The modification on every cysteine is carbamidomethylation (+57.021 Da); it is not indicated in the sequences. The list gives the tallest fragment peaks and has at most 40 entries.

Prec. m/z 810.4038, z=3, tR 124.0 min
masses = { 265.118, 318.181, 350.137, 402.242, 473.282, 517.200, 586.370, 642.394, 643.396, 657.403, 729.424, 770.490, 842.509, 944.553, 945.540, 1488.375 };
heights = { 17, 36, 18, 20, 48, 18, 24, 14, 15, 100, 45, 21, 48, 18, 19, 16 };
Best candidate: YEGILYNINM[+15.9949]EESSIALAQVR
ID confidence: 0.90
Calculated mass: 2428.1944 Da; Error: -2.0 ppm; Cleavages seen: 7 of 20; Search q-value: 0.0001; Protein: DFDF domain-containing protein (CHLRE_08g378000v5, A0A2K3DHU8); Organism: Chlamydomonas reinhardtii; Observed mass: 2428.190 Da; Order not fixed by the main ion series: Y1-G3, I4-E12, Q19-R21
What each peak is: 265.118: a2, 350.137: b3, 402.242: y3, 473.282: y4, 586.370: y5, 657.403: y6, 770.490: y7, 944.553: y9

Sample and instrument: organism=Chlamydomonas reinhardtii. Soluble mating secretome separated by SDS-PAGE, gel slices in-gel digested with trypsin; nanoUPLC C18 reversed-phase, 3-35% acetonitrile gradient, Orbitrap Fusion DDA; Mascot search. Experimental condition: material: soluble secretome of mating gametes; extract: SDS-PAGE gel slice, tryptic digest. Protein cleavage by trypsin. The peptides were measured on Orbitrap Fusion.